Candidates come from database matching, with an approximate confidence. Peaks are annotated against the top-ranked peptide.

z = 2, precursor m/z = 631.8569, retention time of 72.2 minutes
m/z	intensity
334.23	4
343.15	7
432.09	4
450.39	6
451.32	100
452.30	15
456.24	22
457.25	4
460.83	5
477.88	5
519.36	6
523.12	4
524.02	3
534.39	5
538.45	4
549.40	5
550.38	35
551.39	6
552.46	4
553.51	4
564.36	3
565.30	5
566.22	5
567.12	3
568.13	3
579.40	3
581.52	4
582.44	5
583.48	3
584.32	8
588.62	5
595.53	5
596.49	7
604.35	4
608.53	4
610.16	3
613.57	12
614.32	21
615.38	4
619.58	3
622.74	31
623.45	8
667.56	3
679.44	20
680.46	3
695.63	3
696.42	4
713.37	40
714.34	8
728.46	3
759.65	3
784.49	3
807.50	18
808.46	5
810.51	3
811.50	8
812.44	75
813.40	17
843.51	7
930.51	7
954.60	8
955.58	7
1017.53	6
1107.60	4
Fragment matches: y1 (451.32), y2 (550.38), y3 (679.44), y4 (807.50), y6 (1107.60), b3 (456.24), b4 (584.32), b5 (713.37), b6 (812.44), b4-H2O (566.22), parent-H2O^2 (622.74), y1 M+1 (452.30), b3 M+1 (457.25), y2 M+1 (551.39), y3 M+1 (680.46), b5 M+1 (714.34), y4 M+1 (808.46), b6 M+1 (813.40)
Best candidate: (+42.01)-LHYQEVK(+304.21) (95%)
Calculated mass: 1261.6991 Da; Bond coverage: 5 of 6; Precursor neutral mass: 1261.699 Da; Order taken from the database: H2-Y3

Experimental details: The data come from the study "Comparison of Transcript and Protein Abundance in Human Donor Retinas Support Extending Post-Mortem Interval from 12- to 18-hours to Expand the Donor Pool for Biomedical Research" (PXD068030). Source species: Homo sapiens. Conditions of this sample: material: retina (macular punch inferior to fovea); mixed in multiplex: post-mortem interval 12 h and 18 h, 7 donors; fraction: high pH fraction 21% acetonitrile. Proteins were cut into peptides with trypsin. Instrument and fragmentation method: Orbitrap Eclipse, CID. Fragment m/z values are accurate only to about 0.5.